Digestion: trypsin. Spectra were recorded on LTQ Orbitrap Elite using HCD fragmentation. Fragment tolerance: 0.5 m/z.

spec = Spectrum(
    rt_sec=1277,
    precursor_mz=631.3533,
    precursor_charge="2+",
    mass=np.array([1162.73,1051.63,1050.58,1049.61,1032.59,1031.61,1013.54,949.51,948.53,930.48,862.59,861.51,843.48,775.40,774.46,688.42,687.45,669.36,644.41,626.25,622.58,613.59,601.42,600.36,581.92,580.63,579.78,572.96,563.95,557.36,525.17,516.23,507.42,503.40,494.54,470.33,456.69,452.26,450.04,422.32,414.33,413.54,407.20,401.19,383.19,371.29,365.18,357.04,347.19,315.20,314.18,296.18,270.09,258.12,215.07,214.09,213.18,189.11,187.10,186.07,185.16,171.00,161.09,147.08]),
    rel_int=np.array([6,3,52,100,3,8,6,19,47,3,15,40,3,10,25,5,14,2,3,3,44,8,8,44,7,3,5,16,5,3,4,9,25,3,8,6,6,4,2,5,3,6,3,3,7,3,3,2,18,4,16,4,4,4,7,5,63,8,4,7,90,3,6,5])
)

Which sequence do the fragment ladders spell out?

The precursor has m/z 631.3533 and charge 2+, which gives a neutral mass of 1260.692 Da.

y ions: C-terminus first, starting mass water plus a proton (19.018):
y1 147.08: +128.06 = K/Q
y3 347.19: +200.11 = a gap that may be A + E, or C + P, or L/I + S, or T + V (this step gives no order)
y? 503.40: +156.21 = a gap that may be R, or G + V (this step gives no order)
y? 600.36: +96.96 = P
y? 687.45: +87.09 = S
y? 774.46: +87.01 = S
y? 861.51: +87.05 = S
y? 948.53: +87.02 = S
y? 1049.61: +101.08 = T
y? 1162.73: +113.12 = L/I
The whole peptide (MH+) lies 98.97 above the last y ion, matching V

Here is the b series, read from the N-terminus and starting from a proton (1.007):
b2 213.18: +212.17 = a gap that may be D + P, or L/I + V (this step gives no order)
b3 314.18: +101.00 = T
b4 401.19: +87.01 = S

Together the steps give VLTSSSSP<156.21><200.11>(K/Q), with each open stretch written as its mass. L stands for leucine or isoleucine, which have the same mass.

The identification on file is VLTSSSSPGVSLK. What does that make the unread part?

GV accounts for the 156.21 gap (calc. 156.090).
SL accounts for the 200.11 gap (calc. 200.116).
The peptide's calculated mass is 1260.693 Da.

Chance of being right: 0.99
Peaks accounted for: {"y1 +K": 147.08, "y3 +SL": 347.19, "y5 +GV": 503.40, "y6 +P": 600.36, "y7 +S": 687.45, "y8 +S": 774.46, "y9 +S": 861.51, "y10 +S": 948.53, "y11 +T": 1049.61, "y12 +L": 1162.73, "y12^2+": 581.92, "b2 +VL": 213.18, "b3 +T": 314.18, "b4 +S": 401.19, "y7-H2O": 669.36, "y9-H2O": 843.48, "y10-H2O": 930.48, "y11-H2O": 1031.61, "y11-H2O^2+": 516.23, "y12-H2O^2+": 572.96, "b3-H2O": 296.18, "b4-H2O": 383.19, "b5-H2O": 470.33, "b6-H2O": 557.36, "b7-H2O": 644.41, "a2": 185.16, "precursor-H2O^2+": 622.58, "y6 iso1": 601.42, "y7 iso1": 688.42, "y8 iso1": 775.40, "y9 iso1": 862.59, "y10 iso1": 949.51, "y11 iso1": 1050.58}